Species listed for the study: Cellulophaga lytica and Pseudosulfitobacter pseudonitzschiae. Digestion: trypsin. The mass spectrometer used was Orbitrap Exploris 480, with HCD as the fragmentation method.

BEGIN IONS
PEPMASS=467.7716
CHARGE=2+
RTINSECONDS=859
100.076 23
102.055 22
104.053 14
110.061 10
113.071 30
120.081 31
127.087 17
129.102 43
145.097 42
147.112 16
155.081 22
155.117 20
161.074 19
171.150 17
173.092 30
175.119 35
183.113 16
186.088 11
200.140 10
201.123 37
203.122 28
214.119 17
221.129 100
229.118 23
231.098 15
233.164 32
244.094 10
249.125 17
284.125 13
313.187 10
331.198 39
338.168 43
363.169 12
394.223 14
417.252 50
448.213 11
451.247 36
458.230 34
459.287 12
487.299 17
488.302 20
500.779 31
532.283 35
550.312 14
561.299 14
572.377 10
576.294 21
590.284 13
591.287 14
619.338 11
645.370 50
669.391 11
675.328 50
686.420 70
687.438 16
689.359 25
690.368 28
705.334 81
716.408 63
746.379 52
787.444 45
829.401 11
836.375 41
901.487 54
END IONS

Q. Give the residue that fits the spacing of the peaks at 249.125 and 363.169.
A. Gap 114.044: asparagine (N), residue mass 114.043.

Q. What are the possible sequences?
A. {"TFNLKPSK": "99%"}

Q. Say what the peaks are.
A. 221.129: a2 | 686.420: y6 | 417.252: y7(2+) | 129.102: y1-18 | 331.198: y3 | 120.081: Imm-F | 249.125: b2 | 147.112: y1 | 459.287: y4 | 363.169: b3 | 669.391: y6-17 | 572.377: y5 | 313.187: y3-18
Likely co-fragmented peptide: ATEVVNAAIDNKR [z=3] - 173.092: b2 | 175.119: y1 | 532.283: y4 | 645.370: y5 | 716.408: y6 | 787.444: y7 | 901.487: y8